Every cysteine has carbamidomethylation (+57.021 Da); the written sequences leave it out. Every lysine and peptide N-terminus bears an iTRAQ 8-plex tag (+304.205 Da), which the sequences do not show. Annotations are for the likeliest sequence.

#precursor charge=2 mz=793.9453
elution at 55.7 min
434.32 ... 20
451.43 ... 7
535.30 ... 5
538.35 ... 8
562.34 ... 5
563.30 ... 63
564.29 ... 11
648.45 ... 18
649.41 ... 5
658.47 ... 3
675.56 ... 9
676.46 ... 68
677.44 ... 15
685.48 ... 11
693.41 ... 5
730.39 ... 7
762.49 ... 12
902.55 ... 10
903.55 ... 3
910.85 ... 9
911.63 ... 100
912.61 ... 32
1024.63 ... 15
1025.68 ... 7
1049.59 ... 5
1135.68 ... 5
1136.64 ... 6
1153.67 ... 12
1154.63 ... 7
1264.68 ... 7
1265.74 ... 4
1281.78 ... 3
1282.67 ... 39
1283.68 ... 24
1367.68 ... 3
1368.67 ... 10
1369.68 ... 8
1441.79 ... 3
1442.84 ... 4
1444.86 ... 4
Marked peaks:
mz,ion
434.32,b1+
451.43,y1+
535.30,a2+
538.35,y2+
563.30,b2+
564.29,b2+ isotope
648.45,a3+
658.47,b3-H2O+
676.46,b3+
677.44,b3+ isotope
685.48,y3+
902.55,b5+
903.55,b5+ isotope
911.63,y5+
912.61,y5+ isotope
1024.63,y6+
1025.68,y6+ isotope
1049.59,b6+
1135.68,y7-H2O+
1153.67,y7+
1154.63,y7+ isotope
Likeliest peptide: EEIPEFSK
Posterior probability: 99%
Modified residues: only the fixed ones
Error: -3.3 ppm
Share of listed intensity explained: 72%
Bond coverage: 6 of 7
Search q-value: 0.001
Neutral mass: 1585.876 Da
Stretches of unproven order: P4-E5

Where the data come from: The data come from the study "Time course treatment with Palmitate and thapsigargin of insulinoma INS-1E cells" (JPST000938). The material is from Rattus rattus. The digesting enzyme was trypsin. The mass spectrometer used was LTQ Orbitrap Velos, with CID as the fragmentation method. Fragment m/z values are accurate only to about 0.5.